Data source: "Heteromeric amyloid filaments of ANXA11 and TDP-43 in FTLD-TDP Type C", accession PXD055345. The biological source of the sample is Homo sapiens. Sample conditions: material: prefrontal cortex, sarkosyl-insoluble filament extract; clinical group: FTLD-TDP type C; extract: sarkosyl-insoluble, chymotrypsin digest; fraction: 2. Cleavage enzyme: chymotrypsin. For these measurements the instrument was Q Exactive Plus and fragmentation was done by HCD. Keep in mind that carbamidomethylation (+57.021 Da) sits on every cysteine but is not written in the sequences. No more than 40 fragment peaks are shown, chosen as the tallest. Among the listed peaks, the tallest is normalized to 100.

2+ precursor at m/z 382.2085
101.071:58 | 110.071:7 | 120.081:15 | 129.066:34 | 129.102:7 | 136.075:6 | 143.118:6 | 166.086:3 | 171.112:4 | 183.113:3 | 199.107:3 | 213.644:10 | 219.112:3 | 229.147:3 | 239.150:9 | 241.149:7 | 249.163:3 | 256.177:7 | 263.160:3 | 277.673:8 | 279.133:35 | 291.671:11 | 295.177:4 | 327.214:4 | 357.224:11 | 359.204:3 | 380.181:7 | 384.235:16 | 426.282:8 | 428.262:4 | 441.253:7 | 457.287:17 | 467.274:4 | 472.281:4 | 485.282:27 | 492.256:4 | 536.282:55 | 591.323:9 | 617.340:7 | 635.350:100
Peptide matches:
1) GAVRTPY [99%]
Monoisotopic mass: 762.4024 Da
Mass error: +0.0 ppm
Matched intensity: 78%
Backbone bonds with an ion: 5 of 6
Observed mass: 762.402 Da
Order taken from the database: G1-A2
Annotated peaks:
  635.35 y_5
  101.07 a_2
  536.28 y_4
  279.13 y_2
  129.07 b_2
  485.28 b_5
  457.29 a_5
  384.24 b_4
  357.22 int VRT
  291.67 b_6²⁺
  380.18 y_3
  617.34 y_5-H2O
  256.18 int VR
  136.08 immonium Y
  143.12 int AV-CO
  428.26 int AVRT
  327.21 int AVR
  467.27 b_5-H2O
  171.11 int AV
  199.11 int TP